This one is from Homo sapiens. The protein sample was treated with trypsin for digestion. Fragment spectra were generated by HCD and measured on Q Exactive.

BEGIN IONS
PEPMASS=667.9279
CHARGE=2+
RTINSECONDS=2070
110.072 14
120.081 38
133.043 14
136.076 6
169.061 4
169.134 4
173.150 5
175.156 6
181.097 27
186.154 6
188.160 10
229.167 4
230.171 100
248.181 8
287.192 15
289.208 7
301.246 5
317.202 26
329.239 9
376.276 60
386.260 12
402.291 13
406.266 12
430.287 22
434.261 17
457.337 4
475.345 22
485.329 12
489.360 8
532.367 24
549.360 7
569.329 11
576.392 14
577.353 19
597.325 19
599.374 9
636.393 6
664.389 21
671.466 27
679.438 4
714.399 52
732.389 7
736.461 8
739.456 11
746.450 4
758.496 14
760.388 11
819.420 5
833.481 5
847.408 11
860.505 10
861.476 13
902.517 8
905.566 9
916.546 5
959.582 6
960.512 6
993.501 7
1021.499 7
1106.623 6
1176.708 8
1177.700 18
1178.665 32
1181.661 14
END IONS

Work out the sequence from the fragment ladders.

In neutral form, the 2+ precursor at m/z 667.9279 has a mass of 1333.841 Da.

y ladder (C-terminus first), start = water + proton (19.018):
y1 376.276: +357.258 = K(+229.16)
y2 475.345: +99.069 = V
y4 671.466: +196.121 = tentatively P + V, order unknown
y5 758.496: +87.030 = S
y6 905.566: +147.070 = F
From the last y ion to the whole peptide (MH+): 429.28 = tentatively L/I + S, or T + V, after taking off the terminal +229.16, order unknown

b ions, from the N-terminus, starting at a proton (1.007):
b1 317.202: +316.195 = S with the terminal +229.16
b2 430.287: +113.085 = L/I
b3 577.353: +147.066 = F
b4 664.389: +87.036 = S
b6 860.505: +196.116 = tentatively P + V, order unknown
b7 959.582: +99.077 = V
From the end of the b ladder to the whole peptide (MH+, less water): 357.26 = K(+229.16)

What the steps support is [TMT6plex]-SLFS{196.116}VK[TMT6plex]; they leave the rest open. Read L as L or I.

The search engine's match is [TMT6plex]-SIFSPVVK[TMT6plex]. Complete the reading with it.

196.116: PV, 196.121 by calculation
Whole peptide: calculated 1333.838 Da, measured 1333.841.

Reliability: confident
Annotation: 376.276 is y1 +K[TMT6plex]; 475.345 is y2 +V; 671.466 is y4 +PV; 758.496 is y5 +S; 905.566 is y6 +F; 317.202 is b1 +[TMT6plex]-S; 430.287 is b2 +I; 577.353 is b3 +F; 664.389 is b4 +S; 860.505 is b6 +PV; 959.582 is b7 +V; 457.337 is y2-H2O; 289.208 is a1; 402.291 is a2; 549.360 is a3; 636.393 is a4; 120.081 is F immonium; 230.171 is intact tag